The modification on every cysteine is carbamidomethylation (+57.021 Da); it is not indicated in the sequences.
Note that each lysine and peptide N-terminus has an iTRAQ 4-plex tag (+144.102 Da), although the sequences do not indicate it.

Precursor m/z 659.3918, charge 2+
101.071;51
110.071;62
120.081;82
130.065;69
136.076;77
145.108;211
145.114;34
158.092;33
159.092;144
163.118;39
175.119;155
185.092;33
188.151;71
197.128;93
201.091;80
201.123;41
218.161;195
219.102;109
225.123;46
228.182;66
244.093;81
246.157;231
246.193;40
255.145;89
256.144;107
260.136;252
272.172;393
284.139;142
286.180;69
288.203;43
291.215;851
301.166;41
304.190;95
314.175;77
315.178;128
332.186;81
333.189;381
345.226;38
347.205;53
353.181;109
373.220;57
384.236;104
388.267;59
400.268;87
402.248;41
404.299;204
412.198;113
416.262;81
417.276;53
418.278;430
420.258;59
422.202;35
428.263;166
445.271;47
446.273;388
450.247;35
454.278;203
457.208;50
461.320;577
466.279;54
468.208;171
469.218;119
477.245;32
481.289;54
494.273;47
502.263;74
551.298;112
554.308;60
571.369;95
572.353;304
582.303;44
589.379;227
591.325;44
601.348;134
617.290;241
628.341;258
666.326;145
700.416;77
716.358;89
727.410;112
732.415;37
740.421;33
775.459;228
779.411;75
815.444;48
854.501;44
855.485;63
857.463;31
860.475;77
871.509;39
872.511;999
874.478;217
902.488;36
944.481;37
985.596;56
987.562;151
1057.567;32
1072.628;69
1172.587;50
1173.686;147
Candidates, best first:
* TSLPWQGLK (99%)
Elemental formula: C56[13C]6H100N14[15N]2O15
Matched intensity: 52%
Bonds covered: 8 of 8
Source protein: Casein kinase I isoform alpha (Csnk1a1, Q8BK63)
Measured neutral mass: 1316.769 Da
What each peak is:
immonium Q	101.071
tag ion	145.108
immonium W	159.092
int SL	201.123
a1	218.161
b1	246.157
int PW-CO	256.144
int PW	284.139
y1	291.215
b2-H2O	315.178
b2	333.189
y2	404.299
int PWQ	412.198
a3	418.278
b3-H2O	428.263
b3	446.273
y3	461.320
int PWQG	469.218
y4-H2O	571.369
y4-NH3	572.353
int PWQGL	582.303
y4	589.379
y5	775.459
y6-NH3	855.485
b6	857.463
y6	872.511
y7	985.596
y8	1072.628

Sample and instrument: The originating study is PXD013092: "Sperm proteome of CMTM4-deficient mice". The analysed material came from Mus musculus. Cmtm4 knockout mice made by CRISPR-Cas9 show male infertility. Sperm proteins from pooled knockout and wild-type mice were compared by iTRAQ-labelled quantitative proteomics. Proteins were proteolysed with trypsin. Mass spectrometer: Q Exactive.